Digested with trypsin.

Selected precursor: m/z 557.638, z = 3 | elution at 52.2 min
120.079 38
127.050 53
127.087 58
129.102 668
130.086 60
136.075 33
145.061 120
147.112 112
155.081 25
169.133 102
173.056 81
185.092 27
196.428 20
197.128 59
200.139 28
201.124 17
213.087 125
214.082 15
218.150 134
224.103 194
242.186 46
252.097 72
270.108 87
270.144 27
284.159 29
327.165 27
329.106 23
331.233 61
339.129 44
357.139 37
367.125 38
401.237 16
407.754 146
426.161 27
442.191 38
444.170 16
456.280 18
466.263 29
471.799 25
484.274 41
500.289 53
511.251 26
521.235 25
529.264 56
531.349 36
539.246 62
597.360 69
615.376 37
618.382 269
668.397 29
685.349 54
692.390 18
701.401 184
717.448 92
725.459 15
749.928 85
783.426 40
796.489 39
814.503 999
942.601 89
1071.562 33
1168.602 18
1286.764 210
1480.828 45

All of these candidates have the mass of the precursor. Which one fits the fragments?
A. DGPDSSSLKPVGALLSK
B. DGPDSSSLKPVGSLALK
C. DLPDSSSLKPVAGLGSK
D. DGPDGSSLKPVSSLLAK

The answer is DGPDGSSLKPVSSLLAK, option D. Matched b and y ion counts: 7 for A, 8 for B, 1 for C and 16 for D.

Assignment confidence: 99%
Marked peaks: y1 +K at 147.11, y2 +A at 218.15, y3 +L at 331.23, y5 +SL at 531.35, y6 +S at 618.38, y7 +V at 717.45, y8 +P at 814.50, y8^2 at 407.75, y9 +K at 942.60, y9^2 at 471.80, y12^2 +SSL at 615.38, y13 +G at 1286.76, y14^2 +D at 701.40, y15^2 +P at 749.93, y15^3 at 500.29, b2 +DG at 173.06, b3 +P at 270.11, y1-H2O at 129.10, y1-NH3 at 130.09, y2-H2O at 200.14, y2-NH3 at 201.12, y8-H2O at 796.49, y14-H2O^2 at 692.39, y15-H2O at 1480.83, b3-H2O at 252.10, b4-H2O at 367.13, a2 at 145.06, internal GP-CO at 127.09, internal GP at 155.08, internal PV-CO at 169.13, internal PD-CO at 185.09, internal PV at 197.13, internal PD at 213.09, internal LK at 242.19, internal PVS at 284.16, internal PDGS at 357.14, internal SSLL at 401.24, internal PDGSS at 444.17, internal PVSSL at 484.27, internal PVSSLL at 597.36